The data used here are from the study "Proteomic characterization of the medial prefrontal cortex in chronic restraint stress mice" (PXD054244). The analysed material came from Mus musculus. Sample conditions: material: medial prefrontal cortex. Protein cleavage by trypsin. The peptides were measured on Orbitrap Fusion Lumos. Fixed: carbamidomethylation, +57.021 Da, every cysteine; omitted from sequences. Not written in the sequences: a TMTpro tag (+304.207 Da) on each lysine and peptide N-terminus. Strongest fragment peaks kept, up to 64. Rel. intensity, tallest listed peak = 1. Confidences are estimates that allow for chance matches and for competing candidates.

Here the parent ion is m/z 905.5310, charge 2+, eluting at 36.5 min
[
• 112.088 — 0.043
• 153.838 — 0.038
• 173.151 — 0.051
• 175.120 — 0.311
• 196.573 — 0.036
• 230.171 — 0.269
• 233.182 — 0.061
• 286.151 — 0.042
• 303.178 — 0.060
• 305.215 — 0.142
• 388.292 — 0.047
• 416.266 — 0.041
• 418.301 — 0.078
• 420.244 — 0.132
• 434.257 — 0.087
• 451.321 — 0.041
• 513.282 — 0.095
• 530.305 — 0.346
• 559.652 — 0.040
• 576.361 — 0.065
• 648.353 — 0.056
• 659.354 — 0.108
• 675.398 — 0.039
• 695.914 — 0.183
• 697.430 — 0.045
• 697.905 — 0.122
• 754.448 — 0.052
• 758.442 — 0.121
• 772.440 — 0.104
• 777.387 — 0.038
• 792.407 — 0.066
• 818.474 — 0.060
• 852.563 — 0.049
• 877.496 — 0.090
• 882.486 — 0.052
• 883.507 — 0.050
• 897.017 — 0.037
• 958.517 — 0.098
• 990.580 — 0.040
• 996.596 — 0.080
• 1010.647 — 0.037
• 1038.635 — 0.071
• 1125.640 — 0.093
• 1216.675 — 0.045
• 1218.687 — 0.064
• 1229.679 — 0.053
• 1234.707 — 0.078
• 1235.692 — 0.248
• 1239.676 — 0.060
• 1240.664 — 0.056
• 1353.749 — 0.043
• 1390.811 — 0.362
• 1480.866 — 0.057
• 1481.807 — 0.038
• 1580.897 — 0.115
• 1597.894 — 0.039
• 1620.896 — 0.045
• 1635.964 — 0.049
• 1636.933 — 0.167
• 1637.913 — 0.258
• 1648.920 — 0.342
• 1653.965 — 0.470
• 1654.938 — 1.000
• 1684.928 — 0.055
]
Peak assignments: y1 +R at 175.12; y2 +Q at 303.18; y3 +L at 416.27; y4 +N at 530.31; y5 +E at 659.35; y6 +I at 772.44; y7 +W at 958.52; y8 +K at 1390.81; y8++ at 695.91; b1 +D at 420.24; b2 +K at 852.56; b3 +W at 1038.64; b4++ +I at 576.36; b6++ +EN at 697.91; b7++ +L at 754.45; b8 +Q at 1635.96; b8++ at 818.47; y2-NH3 at 286.15; y4-NH3 at 513.28; a3 at 1010.65; precursor-NH3++ at 897.02; immonium R-NH3 at 112.09; intact tag at 305.22
ID: DKWIENLQR (0.99)
Modified residues: only the fixed ones
Formula: C69[13C]14H134N18[15N]4O22
Calculated monoisotopic mass: 1809.0394 Da
Mass error: +4.4 ppm
Intensity explained: 35%
Bonds covered: 8 of 8
Protein: Ras/Rap GTPase-activating protein SynGAP (Syngap1, F6SEU4)
Neutral mass: 1809.047 Da
Order taken from the database: none